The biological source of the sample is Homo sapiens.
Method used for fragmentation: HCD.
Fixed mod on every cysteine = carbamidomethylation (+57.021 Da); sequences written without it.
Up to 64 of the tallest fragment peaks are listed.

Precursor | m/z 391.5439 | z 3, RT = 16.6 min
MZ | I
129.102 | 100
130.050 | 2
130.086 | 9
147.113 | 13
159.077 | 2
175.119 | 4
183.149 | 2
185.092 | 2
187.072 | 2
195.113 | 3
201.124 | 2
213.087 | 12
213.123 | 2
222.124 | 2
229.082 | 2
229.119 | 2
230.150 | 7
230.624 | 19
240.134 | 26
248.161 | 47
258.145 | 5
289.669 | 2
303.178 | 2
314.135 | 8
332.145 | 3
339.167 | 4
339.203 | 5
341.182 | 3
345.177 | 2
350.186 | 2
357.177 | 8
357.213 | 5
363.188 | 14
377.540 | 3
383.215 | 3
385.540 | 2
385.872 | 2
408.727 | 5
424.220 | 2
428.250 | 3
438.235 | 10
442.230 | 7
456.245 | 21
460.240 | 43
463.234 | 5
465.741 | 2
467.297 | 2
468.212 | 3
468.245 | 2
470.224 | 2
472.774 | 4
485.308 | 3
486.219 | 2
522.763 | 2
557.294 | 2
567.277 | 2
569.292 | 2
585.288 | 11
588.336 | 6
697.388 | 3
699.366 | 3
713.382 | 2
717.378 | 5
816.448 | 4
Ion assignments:
  147.113 y(1) +K
  248.161 y(2) +T
  363.188 y(3) +D
  460.240 y(4) +P
  230.624 y(4)++
  588.336 y(5) +K
  717.378 y(6) +E
  816.448 y(7) +V
  408.727 y(7)++
  472.774 y(8)++ +K
  229.082 b(2) +[Acetyl]-GE
  357.177 b(3) +K
  456.245 b(4) +V
  585.288 b(5) +E
  713.382 b(6) +K
  463.234 b(8)++ +PD
  129.102 y(1)-H2O
  130.086 y(1)-NH3
  230.150 y(2)-H2O
  345.177 y(3)-H2O
  442.230 y(4)-H2O
  699.366 y(6)-H2O
  350.186 y(6)-H2O++
  339.167 b(3)-H2O
  438.235 b(4)-H2O
  567.277 b(5)-H2O
  428.250 a(4)
  557.294 a(5)
  385.540 p-H2O+++
  385.872 p-NH3+++
  185.092 internal PD-CO
  201.124 internal VE-CO
  213.087 internal PD
  229.119 internal VE
  240.134 internal EK-H2O
  258.145 internal EK
  314.135 internal PDT
  339.203 internal EKV-H2O
  341.182 internal KPD
  357.213 internal EKV
  470.224 internal EKPD
  485.308 internal KVEK
Top candidate: [Acetyl]-GEKVEKPDTK
Assignment confidence: 99%
Modified residues: acetylation on the N-terminus; Calculated monoisotopic mass: 1171.6085 Da; Precursor mass error: +1.2 ppm; Share of listed intensity explained: 90%; From protein: Large ribosomal subunit protein eL6 (RPL6, Q02878); Position in protein: 3-12; Measured neutral mass: 1171.610 Da; Order not fixed by the main ion series: G1-E2